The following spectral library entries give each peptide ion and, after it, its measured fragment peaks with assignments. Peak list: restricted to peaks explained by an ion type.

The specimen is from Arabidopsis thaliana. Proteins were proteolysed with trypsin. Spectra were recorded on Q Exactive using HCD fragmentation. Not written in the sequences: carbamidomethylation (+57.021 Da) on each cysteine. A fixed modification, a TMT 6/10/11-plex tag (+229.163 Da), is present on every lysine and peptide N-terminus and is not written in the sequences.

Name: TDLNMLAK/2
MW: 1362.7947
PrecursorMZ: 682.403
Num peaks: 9
230.170 100 tag ion
331.216 15 b1
376.275 53 y1
446.246 49 b2
447.311 28 y2
560.394 15 y3
673.368 34 b4
804.405 23 b5
917.490 21 b6
Chance of being right: 0.99

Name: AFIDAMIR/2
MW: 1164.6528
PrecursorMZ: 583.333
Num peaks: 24
158.092 9 y1-NH3
175.119 53 y1
203.085 3 int AM
230.170 30 tag ion
271.176 17 y2-NH3
273.212 12 a1
288.202 5 y2
301.207 21 b1
402.216 4 y3-NH3
419.242 3 y3
420.283 6 a2
448.275 20 b2
473.252 3 y4-NH3
490.280 100 y4
533.366 4 a3
561.358 11 b3
588.276 3 y5-NH3
605.308 9 y5
676.387 100 b4
718.392 9 y6
747.423 71 b5
850.468 9 a6
865.460 21 y7
878.464 47 b6
Chance of being right: 0.99

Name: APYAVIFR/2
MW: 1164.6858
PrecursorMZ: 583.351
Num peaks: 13
120.081 18 F immonium
136.074 12 Y immonium
175.119 89 y1
230.170 100 tag ion
273.212 33 a1
301.207 43 b1
305.160 13 y2-NH3
332.159 16 int PYA
632.360 41 b4
731.430 52 b5
844.512 22 b6
865.492 83 y7
991.581 33 b7
Chance of being right: 0.99